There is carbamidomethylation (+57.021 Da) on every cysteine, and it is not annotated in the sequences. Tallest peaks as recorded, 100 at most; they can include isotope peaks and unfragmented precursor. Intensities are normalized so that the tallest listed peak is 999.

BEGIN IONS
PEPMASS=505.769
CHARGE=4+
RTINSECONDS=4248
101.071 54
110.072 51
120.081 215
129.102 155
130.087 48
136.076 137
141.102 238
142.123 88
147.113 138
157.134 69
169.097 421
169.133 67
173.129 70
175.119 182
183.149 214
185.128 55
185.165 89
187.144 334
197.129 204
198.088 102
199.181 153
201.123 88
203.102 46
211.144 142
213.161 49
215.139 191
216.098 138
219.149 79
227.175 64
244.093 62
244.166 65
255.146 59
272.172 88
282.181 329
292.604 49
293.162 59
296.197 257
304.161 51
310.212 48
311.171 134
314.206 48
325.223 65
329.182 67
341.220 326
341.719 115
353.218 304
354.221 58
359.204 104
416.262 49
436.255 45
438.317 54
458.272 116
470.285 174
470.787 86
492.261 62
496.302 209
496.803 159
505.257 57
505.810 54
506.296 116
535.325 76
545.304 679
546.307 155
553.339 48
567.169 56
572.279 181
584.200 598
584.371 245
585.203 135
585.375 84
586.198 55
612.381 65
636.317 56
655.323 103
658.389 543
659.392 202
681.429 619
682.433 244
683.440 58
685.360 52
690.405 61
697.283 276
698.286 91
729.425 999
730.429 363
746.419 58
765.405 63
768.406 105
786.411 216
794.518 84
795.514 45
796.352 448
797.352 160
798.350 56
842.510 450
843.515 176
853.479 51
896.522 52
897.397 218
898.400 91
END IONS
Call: no reliable match
Measured neutral mass: 2019.047 Da

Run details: Taxon: Dreissena rostriformis bugensis. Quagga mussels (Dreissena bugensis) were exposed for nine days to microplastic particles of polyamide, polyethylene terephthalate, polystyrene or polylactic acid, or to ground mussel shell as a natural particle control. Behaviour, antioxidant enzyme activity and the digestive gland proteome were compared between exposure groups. Peptides were generated by digestion with trypsin. Instrument = Q Exactive HF-X.